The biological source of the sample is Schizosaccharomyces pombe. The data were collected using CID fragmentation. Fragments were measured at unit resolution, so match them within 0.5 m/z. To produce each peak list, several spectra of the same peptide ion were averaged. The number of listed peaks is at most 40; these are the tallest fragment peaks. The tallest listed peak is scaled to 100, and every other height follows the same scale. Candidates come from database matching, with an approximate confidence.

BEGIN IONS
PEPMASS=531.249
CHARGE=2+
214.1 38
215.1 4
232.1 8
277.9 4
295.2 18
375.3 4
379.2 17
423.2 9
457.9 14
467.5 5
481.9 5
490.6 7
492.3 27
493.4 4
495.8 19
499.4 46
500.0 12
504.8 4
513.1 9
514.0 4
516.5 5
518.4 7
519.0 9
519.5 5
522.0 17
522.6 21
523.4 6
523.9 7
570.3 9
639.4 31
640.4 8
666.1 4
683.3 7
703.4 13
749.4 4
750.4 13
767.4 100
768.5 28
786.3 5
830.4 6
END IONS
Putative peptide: FM(+15.99)QFLM(+15.99)GR
Reliability: 99%
Runners-up: -
Matched intensity: 64%
Bond coverage: 6 of 7
From protein: Actin-related protein 2/3 complex subunit 4 (arc4, Q92352)
Residues whose order the peaks leave open: G7-R8
Peak assignments: y2-H2O at 214.1, y2 at 232.1, b2 at 295.2, y3 at 379.2, b3 at 423.2, y7^2+ at 457.9, y4 at 492.3, y4 iso1 at 493.4, parent-H2O^2+ at 522.6, b4 at 570.3, y5 at 639.4, y5 iso1 at 640.4, b5 at 683.3, y6-H2O at 749.4, y6-NH3 at 750.4, y6 at 767.4, y6 iso1 at 768.5, b6 at 830.4